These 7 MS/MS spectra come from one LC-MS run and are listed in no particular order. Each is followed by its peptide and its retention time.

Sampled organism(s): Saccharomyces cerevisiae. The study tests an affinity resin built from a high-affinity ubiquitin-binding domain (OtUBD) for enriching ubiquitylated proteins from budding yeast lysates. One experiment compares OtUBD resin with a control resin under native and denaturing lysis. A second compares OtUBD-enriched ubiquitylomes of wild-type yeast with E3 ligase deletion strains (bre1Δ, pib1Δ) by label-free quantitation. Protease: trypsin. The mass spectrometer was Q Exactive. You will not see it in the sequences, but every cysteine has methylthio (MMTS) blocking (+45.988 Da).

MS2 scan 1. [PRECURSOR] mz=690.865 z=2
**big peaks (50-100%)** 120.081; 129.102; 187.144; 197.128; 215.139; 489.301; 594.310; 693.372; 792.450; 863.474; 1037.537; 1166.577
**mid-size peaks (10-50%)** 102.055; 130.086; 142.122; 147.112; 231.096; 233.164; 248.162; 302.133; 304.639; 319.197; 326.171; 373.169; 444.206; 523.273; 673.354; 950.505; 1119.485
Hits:
1. LTESSAVVATSTSK 0.99
Labelled peaks: 102.055 imm(E), 129.102 y1-H2O, 130.086 y1-NH3, 147.112 y1, 187.144 a2, 197.128 b2-H2O, 215.139 b2, 231.096 int(TE), 326.171 b3-H2O, 523.273 y5, 594.310 y6, 693.372 y7, 792.450 y8, 863.474 y9, 950.505 y10, 1037.537 y11, 1166.577 y12
tR = 48.8 min

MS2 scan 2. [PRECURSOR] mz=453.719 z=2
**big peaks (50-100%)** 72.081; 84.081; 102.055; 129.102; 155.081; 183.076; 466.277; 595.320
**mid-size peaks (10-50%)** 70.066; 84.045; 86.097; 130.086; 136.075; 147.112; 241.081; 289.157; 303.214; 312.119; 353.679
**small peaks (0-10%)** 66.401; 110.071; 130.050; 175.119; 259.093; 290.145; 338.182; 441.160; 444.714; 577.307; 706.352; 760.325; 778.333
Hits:
1. [Gln->pyro-Glu]-QAEEYRK 0.99
Labelled peaks: 84.045 a1, 84.081 imm(K-NH3), 102.055 imm(E), 129.102 y1-H2O, 130.086 y1-NH3, 136.075 imm(Y), 147.112 y1, 155.081 a2, 183.076 b2, 241.081 int(EE-H2O), 259.093 int(EE), 289.157 y4-H2O++, 303.214 y2, 312.119 b3, 353.679 y5-H2O++, 441.160 b4, 444.714 prec-H2O++, 466.277 y3, 577.307 y4-H2O, 595.320 y4, 706.352 y5-H2O, 760.325 b6
tR = 26.4 min

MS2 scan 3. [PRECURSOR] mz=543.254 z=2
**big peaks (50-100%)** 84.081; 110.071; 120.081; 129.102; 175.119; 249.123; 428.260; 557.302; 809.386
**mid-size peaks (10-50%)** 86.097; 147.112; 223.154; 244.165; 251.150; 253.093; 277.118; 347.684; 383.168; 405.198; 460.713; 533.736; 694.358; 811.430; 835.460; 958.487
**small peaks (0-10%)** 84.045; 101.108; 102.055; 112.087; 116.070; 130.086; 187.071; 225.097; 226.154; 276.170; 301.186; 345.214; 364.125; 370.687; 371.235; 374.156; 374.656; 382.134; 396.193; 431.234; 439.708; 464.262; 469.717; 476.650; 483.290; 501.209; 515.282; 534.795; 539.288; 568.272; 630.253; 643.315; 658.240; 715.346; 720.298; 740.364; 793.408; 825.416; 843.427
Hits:
1. FEDHEGPVR 0.99
Labelled peaks: 84.045 imm(E-H2O), 102.055 imm(E), 110.071 imm(H), 112.087 imm(R-NH3), 120.081 imm(F), 175.119 y1, 187.071 int(EG), 225.097 int(DH-CO), 249.123 a2, 253.093 int(DH), 277.118 b2, 347.684 y6++, 364.125 int(EDH-H2O), 371.235 y3, 382.134 int(EDH), 396.193 y7-H2O++, 405.198 y7++, 428.260 y4, 460.713 y8-H2O++, 469.717 y8++, 539.288 y5-H2O, 557.302 y5, 630.253 a5, 658.240 b5, 694.358 y6, 809.386 y7
tR = 34.3 min

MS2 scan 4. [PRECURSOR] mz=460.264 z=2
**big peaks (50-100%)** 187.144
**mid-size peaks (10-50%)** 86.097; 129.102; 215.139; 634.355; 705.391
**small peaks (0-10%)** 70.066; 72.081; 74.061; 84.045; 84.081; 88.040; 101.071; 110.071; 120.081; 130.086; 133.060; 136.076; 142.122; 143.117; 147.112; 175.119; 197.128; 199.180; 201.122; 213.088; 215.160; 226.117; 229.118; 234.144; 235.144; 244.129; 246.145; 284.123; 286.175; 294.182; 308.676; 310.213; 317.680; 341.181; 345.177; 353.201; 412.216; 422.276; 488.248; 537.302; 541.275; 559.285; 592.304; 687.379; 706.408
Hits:
1. TIAPDKFK 0.99
Labelled peaks: 70.066 imm(P), 74.061 a1, 84.081 imm(K-NH3), 86.097 imm(L/I), 88.040 imm(D), 120.081 imm(F), 129.102 y1-H2O, 130.086 y1-NH3, 147.112 y1, 187.144 a2, 197.128 b2-H2O, 213.088 int(PD), 215.139 b2, 244.129 int(DK), 284.123 int(APD), 286.175 b3, 294.182 y2, 308.676 y5-H2O++, 317.680 y5++, 341.181 int(PDK), 353.201 y6++, 412.216 int(APDK), 422.276 y3, 488.248 int(PDKF), 537.302 y4, 634.355 y5, 687.379 y6-H2O, 705.391 y6
tR = 43.6 min

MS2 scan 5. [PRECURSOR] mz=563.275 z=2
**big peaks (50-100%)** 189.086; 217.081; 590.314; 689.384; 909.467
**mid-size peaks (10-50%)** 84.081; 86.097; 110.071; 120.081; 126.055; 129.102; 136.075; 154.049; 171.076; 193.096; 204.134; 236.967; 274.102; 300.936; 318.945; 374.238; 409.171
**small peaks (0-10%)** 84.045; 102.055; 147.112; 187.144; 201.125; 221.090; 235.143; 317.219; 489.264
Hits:
1. SEGYVTDGLGK 0.99
Labelled peaks: 84.045 imm(E-H2O), 84.081 imm(K-NH3), 86.097 imm(L/I), 102.055 imm(E), 129.102 y1-H2O, 136.075 imm(Y), 147.112 y1, 189.086 a2, 193.096 int(GY-CO), 201.125 int(VT), 204.134 y2, 217.081 b2, 221.090 int(GY), 274.102 b3, 317.219 y3, 374.238 y4, 489.264 y5, 590.314 y6, 689.384 y7, 909.467 y9
tR = 59.3 min

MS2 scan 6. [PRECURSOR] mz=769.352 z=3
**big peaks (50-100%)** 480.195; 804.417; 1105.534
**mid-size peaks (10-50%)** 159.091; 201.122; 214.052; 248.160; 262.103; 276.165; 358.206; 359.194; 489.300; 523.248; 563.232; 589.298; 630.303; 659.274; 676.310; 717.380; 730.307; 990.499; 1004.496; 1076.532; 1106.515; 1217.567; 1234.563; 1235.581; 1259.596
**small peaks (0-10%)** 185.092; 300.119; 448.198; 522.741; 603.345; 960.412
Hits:
1. TM[Oxidation]DKHTNDIEDWSNNIQTK 0.99
Labelled peaks: 159.091 imm(W), 185.092 b2-CH4SO, 248.160 y2, 300.119 b3-CH4SO, 358.206 y3-H2O, 359.194 y6++, 480.195 b8++, 489.300 y4, 603.345 y5, 717.380 y6, 730.307 b6, 804.417 y7, 990.499 y8, 1105.534 y9, 1234.563 y10
tR = 76.7 min

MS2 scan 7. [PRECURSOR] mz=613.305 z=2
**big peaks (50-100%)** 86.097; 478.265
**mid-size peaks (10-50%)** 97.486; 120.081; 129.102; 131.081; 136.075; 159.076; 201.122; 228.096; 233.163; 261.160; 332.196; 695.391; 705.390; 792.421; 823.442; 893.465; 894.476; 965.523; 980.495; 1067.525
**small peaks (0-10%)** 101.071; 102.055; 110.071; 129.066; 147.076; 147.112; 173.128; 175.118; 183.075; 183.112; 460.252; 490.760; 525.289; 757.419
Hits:
1. ASSSTSNLPSFK 0.99
Labelled peaks: 86.097 imm(L/I), 120.081 imm(F), 129.102 y1-H2O, 131.081 a2, 147.112 y1, 159.076 b2, 228.096 b3-H2O, 460.252 y4-H2O, 478.265 y4, 490.760 y9++, 705.390 y6, 792.421 y7, 893.465 y8, 980.495 y9, 1067.525 y10
tR = 68.6 min